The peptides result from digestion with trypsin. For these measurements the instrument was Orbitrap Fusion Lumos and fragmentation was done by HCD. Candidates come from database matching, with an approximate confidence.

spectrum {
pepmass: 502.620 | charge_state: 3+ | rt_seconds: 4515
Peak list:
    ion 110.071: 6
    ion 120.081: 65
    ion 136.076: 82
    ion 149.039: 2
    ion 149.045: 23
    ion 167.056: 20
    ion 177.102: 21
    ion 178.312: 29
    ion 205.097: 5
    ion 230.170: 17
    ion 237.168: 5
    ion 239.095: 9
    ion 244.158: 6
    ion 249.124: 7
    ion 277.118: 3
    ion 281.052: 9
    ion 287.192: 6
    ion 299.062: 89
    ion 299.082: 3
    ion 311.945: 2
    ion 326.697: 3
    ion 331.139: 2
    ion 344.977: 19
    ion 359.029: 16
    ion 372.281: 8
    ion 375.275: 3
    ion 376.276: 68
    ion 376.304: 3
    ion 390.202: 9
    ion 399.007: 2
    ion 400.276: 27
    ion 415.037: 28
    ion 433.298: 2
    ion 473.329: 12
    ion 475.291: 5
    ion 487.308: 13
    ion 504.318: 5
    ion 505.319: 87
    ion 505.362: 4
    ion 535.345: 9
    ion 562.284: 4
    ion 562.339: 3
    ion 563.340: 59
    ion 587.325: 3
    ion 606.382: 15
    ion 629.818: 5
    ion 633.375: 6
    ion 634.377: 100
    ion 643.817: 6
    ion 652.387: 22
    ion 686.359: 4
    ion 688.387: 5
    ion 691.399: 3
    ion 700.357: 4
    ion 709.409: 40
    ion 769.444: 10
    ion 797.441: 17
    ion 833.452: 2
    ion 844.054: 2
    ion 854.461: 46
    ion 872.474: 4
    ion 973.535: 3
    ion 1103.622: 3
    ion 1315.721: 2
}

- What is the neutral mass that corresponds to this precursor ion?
  1504.838 Da, calculated as (m/z − 1.00728) × 3.

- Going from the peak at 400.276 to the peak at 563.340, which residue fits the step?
  They sit 163.064 apart, and that matches tyrosine (Y) (residue mass 163.063).

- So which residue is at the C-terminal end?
  Lysine, K.

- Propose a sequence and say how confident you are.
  {"[TMT6plex]-GIYAYGFEK[TMT6plex]": 0.99}

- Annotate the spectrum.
  634.38	b_4
505.32	y_2
136.08	imm. Y
376.28	y_1
120.08	imm. F
563.34	b_3
854.46	b_6
709.41	y_4
400.28	b_2
652.39	y_3
177.10	int(GF-CO)
797.44	b_5
230.17	cleaved tag
606.38	a_4
487.31	y_2-H2O
769.44	a_5
535.35	a_3
372.28	a_2
249.12	int(FE-CO)
287.19	b_1
244.16	y_2-H2O++
205.10	int(GF)
872.47	y_5
326.70	y_3++
277.12	int(FE)
691.40	y_4-H2O

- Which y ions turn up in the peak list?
  y1, y2, y3, y4 and y5.